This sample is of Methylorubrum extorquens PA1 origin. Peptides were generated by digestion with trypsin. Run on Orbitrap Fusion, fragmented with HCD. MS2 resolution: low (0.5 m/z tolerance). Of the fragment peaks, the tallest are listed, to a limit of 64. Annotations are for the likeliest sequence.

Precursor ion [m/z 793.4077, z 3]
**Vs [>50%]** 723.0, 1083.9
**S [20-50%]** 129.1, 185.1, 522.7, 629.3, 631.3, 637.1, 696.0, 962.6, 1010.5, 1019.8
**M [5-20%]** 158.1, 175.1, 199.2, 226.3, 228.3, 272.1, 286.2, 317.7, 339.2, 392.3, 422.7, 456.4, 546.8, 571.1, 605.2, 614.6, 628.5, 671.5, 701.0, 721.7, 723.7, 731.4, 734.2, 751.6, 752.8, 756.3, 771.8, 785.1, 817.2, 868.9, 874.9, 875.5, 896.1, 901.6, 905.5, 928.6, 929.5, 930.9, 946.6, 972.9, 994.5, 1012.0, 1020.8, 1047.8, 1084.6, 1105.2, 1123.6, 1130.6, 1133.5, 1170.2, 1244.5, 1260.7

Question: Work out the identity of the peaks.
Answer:
m/z 175.1: y1 +R
m/z 605.2: y5
m/z 1010.5: y8 +EEF
m/z 1123.6: y9 +I
m/z 1260.7: y10 +H
m/z 631.3: y10^2
m/z 1019.8: y17^2
m/z 1083.9: y18^2 +K
m/z 723.0: y18^3
m/z 1133.5: y19^2 +V
m/z 456.4: b4
m/z 286.2: b5^2 +D
m/z 628.5: b11^2
m/z 158.1: y1-17
m/z 901.6: b8-17
m/z 185.1: a2

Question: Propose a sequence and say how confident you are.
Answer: IVKDDVFTSIHIEEFEVMAR (99%)

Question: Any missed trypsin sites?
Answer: Yes; the enzyme missed 1, after K3.

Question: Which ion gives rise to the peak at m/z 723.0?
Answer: Peak at m/z 723.0, assigned y18^3: the last 18 residues (KDDVFTSIHIEEFEVMAR), charge 3+.

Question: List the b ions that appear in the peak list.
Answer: b4, b5 and b11.